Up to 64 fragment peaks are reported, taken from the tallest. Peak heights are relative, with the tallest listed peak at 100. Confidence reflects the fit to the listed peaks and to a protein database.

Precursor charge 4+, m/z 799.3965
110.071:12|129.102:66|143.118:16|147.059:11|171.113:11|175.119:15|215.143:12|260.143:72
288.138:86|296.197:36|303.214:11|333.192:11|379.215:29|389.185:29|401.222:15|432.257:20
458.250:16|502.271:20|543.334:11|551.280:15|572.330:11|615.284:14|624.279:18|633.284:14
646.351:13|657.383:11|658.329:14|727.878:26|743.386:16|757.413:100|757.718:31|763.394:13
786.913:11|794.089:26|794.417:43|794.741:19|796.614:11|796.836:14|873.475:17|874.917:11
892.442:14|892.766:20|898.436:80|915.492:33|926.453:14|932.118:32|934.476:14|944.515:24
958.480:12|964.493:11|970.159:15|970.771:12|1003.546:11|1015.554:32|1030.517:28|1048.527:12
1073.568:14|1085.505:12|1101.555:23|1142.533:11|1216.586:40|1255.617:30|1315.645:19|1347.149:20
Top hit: IC[Propionamide]LTPEDEGTHELGLSIVDADGTPLDKER (possible)
Precursor neutral mass: 3193.557 Da
Assignments: y1+ (175.119); y3+ (432.257); y6+ (757.413); y6++ (379.215); y8+ (915.492); y8++ (458.250); y9+ (1030.517); y10+ (1101.555); y10++ (551.280); y11+ (1216.586); y12+ (1315.645); y12++ (658.329); y25++ (1347.149); y25+++ (898.436); y26+++ (932.118); b2+ (288.138); b3+ (401.222); b4+ (502.271); b16-H2O++ (874.917); a2+ (260.143); internal LG-CO (143.118); internal LG (171.113); internal C[Propionamide]LT (389.185); imm(H) (110.071)

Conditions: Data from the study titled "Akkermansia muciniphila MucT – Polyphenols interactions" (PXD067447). This one is from Akkermansia muciniphila ATCC BAA-835. Experimental condition: strain: MucT (ATCC BAA-835); material: cells; medium: basal medium; treatment: vehicle control; time: 12 h. Protein digestion was performed with trypsin. For these measurements the instrument was Orbitrap Exploris 480 and fragmentation was done by HCD.